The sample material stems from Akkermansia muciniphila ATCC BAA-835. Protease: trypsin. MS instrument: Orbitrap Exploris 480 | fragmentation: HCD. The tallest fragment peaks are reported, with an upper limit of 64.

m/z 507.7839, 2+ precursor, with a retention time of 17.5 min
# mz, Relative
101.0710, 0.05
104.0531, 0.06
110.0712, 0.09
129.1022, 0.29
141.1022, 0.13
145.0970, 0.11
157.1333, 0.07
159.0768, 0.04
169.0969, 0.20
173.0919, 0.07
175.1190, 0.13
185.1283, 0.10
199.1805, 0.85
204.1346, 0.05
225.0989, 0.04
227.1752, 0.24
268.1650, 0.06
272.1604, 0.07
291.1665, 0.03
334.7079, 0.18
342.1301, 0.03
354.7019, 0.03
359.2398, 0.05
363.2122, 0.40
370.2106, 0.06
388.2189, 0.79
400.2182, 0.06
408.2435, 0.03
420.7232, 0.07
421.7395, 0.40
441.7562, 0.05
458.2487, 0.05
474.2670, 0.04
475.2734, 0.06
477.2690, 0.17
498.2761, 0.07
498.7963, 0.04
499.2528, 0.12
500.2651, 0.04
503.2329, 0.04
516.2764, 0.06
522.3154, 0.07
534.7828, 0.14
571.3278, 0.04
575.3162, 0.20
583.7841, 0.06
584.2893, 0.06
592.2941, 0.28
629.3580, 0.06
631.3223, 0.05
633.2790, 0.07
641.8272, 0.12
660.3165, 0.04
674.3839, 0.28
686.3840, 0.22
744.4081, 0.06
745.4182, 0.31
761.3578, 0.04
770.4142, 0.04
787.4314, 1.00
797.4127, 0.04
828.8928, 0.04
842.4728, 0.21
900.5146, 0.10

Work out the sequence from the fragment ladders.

A neutral mass of 1013.553 Da follows from the precursor at m/z 507.7839 with charge 2+.

The y ions, taken from the C-terminus, build up from water plus a proton (19.018):
y1 175.1190: +156.1012 = R
y3 359.2398: +184.1208 = perhaps A + L/I (order unknown)
y4 474.2670: +115.0272 = D
y5 575.3162: +101.0492 = T
y6 674.3839: +99.0677 = V
y7 745.4182: +71.0343 = A
y8 842.4728: +97.0546 = P
From the last y ion to the intact peptide (MH+): 172.09 = perhaps A + T (order unknown)

Sequence with mass gaps: <gap 172.09>PAVTD<gap 184.1208>R.

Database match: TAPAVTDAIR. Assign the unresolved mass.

- TA: calculated 172.085, observed 172.09
- AI: calculated 184.121, observed 184.1208
Whole peptide: calculated 1013.551 Da, measured 1013.553.

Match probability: 99%
Ion assignments: 145.0970 a2, 173.0919 b2, 175.1190 y1, 359.2398 y3, 421.7395 y8^2, 474.2670 y4, 575.3162 y5, 674.3839 y6, 745.4182 y7, 842.4728 y8
Another precursor seems to contribute: IITGLQPSGK [z=2] - 204.1346 y2, 227.1752 b2, 291.1665 y3, 388.2189 y4, 516.2764 y5, 629.3580 y6, 686.3840 y7, 787.4314 y8, 900.5146 y9